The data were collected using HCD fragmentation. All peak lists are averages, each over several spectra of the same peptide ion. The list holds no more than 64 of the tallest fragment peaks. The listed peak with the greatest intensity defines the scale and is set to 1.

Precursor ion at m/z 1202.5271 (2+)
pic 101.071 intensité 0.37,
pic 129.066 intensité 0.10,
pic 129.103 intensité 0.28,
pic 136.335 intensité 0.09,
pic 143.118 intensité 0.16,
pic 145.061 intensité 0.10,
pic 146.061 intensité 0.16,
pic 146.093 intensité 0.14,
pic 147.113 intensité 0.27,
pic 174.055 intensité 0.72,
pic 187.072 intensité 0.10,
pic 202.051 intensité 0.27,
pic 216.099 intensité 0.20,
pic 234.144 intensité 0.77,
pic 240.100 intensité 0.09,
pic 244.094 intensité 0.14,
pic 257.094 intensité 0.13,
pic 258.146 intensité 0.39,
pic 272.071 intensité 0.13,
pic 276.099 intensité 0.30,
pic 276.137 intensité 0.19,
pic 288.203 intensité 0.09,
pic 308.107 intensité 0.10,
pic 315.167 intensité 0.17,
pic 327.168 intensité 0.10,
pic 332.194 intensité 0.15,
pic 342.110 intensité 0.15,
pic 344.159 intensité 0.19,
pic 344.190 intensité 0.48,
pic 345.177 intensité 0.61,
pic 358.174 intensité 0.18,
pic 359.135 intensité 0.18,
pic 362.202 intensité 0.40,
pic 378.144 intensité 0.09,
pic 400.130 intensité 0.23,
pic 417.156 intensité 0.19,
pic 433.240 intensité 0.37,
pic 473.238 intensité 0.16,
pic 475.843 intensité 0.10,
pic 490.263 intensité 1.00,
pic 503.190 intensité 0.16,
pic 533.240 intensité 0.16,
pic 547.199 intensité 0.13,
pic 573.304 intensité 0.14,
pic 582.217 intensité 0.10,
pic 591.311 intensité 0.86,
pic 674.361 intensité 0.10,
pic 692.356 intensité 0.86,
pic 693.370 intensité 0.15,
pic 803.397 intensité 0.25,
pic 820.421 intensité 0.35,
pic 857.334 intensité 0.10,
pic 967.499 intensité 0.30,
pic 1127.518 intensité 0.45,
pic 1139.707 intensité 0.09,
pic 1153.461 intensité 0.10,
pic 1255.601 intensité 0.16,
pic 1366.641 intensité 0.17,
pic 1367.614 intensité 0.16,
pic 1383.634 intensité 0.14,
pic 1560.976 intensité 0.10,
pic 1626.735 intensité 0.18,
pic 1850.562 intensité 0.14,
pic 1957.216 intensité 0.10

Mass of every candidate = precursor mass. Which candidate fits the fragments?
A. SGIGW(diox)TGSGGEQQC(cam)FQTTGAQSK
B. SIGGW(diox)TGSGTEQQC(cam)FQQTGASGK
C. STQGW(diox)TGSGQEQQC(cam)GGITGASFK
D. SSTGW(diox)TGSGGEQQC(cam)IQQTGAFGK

The answer is A, SGIGW(diox)TGSGGEQQC(cam)FQTTGAQSK. The number of matched b and y ions is 16 for A, 6 for B, 1 for C and 1 for D.

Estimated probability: 99%
Peak annotations: 147.11 -> y1+, 234.14 -> y2+, 362.20 -> y3+, 433.24 -> y4+, 490.26 -> y5+, 591.31 -> y6+, 692.36 -> y7+, 820.42 -> y8+, 967.50 -> y9+, 1127.52 -> y10+, 1383.63 -> y12+, 1626.74 -> y15+, 145.06 -> b2+, 258.15 -> b3+, 315.17 -> b4+, 533.24 -> b5+, 129.10 -> y1-H2O+, 344.19 -> y3-H2O+, 345.18 -> y3-NH3+, 473.24 -> y5-NH3+, 573.30 -> y6-H2O+, 674.36 -> y7-H2O+, 803.40 -> y8-NH3+, 129.07 -> internal GA, 187.07 -> internal GE, 216.10 -> internal QS, 244.09 -> internal GGE, 276.10 -> internal GW(diox), 276.14 -> internal FQ, 308.11 -> internal C(cam)F, 344.16 -> internal GAQS, 358.17 -> internal TGAQ, 417.16 -> internal QQC(cam), 101.07 -> imm. Q, 693.37 -> y7+ isotope